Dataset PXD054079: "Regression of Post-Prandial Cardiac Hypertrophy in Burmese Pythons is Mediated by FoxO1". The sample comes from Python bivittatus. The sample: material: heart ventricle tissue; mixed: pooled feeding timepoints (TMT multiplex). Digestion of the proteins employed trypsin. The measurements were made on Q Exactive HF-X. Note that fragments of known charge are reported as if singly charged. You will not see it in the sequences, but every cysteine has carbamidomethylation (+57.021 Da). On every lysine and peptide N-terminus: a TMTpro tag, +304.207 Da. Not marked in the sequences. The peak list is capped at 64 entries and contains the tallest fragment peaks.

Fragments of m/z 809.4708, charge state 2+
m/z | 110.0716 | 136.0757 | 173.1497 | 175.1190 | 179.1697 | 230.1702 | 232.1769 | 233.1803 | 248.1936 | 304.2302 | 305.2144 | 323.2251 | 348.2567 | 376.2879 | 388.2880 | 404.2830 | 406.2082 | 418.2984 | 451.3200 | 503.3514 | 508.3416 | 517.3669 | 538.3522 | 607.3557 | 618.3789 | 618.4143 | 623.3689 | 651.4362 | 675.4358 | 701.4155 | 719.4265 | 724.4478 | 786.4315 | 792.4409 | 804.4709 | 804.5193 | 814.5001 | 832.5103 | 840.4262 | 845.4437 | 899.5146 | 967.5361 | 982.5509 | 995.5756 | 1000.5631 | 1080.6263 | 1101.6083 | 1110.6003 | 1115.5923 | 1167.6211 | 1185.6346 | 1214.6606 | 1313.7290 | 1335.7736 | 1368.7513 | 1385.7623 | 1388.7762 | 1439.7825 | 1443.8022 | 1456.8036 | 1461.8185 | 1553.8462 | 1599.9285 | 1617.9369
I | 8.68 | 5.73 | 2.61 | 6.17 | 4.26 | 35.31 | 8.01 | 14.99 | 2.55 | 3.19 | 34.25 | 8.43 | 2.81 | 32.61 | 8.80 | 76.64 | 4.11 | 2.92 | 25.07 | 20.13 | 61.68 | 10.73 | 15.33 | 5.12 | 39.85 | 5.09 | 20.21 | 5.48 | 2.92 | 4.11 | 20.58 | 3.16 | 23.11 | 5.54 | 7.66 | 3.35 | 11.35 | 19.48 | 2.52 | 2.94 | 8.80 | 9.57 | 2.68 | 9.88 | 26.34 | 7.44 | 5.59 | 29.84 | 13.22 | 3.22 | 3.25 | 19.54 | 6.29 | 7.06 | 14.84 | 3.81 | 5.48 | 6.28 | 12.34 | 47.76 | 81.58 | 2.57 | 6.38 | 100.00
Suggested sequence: VVDTLYDGK
Assignment confidence: 0.99
Theoretical neutral mass: 1616.9271 Da
Precursor mass error: -0.0 ppm
Explained intensity: 60%
Bonds covered: 8 of 8
Order not shown by the fragments: none
Peak annotations: 451.3200: y1, 508.3416: y2, 623.3689: y3, 786.4315: y4, 899.5146: y5, 1000.5631: y6, 1115.5923: y7, 1214.6606: y8, 404.2830: b1, 503.3514: b2, 618.3789: b3, 719.4265: b4, 832.5103: b5, 995.5756: b6, 1110.6003: b7, 1167.6211: b8, 982.5509: y6-H2O, 701.4155: b4-H2O, 814.5001: b5-H2O, 376.2879: a1, 804.5193: a5, 1617.9369: precursor, 136.0757: imm(Y), 305.2144: whole tag